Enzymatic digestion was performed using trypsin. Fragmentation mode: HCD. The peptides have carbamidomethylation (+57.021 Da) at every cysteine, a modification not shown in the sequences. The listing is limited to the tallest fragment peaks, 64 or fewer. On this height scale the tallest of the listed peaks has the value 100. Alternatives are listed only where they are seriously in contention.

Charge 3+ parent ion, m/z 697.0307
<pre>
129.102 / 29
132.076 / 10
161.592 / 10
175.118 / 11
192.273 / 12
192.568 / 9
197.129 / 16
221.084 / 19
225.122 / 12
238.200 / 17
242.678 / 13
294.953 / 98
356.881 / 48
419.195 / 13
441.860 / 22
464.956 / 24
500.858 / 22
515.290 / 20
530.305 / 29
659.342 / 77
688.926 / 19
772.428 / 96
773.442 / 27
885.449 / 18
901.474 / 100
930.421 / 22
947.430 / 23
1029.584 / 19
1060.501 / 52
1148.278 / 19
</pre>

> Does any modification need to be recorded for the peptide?
Yes. What should be reported: cyclisation to pyroglutamate on the N-terminus.

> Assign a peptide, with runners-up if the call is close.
{"(-17.03)-QLNQQHSQIKEIENQLR": "99%"}

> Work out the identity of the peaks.
y1 = 175.118 | y4 = 530.305 | y5 = 659.342 | y6 = 772.428 | y7 = 901.474 | y8 = 1029.584 | y8²⁺ = 515.290 | b2 = 225.122 | b8 = 947.430 | b9 = 1060.501 | b8-NH3 = 930.421 | a2 = 197.129

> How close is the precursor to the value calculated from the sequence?
Calculated m/z 697.0310 implies an error of -0.5 ppm.